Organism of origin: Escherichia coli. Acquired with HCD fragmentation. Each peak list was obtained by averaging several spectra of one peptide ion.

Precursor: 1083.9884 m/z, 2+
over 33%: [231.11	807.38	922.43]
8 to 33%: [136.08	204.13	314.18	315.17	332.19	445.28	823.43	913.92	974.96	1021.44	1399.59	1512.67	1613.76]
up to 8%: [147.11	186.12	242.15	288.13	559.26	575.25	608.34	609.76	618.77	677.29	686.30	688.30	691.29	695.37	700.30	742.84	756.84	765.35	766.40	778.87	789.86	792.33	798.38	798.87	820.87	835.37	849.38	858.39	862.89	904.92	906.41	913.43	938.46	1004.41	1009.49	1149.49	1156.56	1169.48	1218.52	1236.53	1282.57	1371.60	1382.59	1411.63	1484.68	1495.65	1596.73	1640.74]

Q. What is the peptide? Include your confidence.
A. CRFM(ox)GRDEFADGASYLQGK
Confidence: confident, 99%

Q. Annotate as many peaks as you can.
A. 147.11 (y1), 204.13 (y2), 332.19 (y3), 445.28 (y4), 608.34 (y5), 695.37 (y6), 766.40 (y7), 823.43 (y8), 938.46 (y9), 1009.49 (y10), 1156.56 (y11), 778.87 (y14 2+), 1613.76 (y15), 807.38 (y15 2+), 186.12 (y2-H2O), 314.18 (y3-H2O), 315.17 (y3-NH3), 1596.73 (y15-NH3), 798.38 (y15-H2O 2+), 798.87 (y15-NH3 2+), 1495.65 (b14-CH4SO), 136.08 (immonium Y)

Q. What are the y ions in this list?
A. y1, y2, y3, y4, y5, y6, y7, y8, y9, y10, y11, y14 and y15.

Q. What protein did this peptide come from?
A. Ketol-acid reductoisomerase (NADP(+)) (ilvC, P05793), residues 20 to 38.

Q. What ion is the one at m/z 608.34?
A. At m/z 608.34: y5, corresponding to the last 5 residues (YLQGK), charge 1+.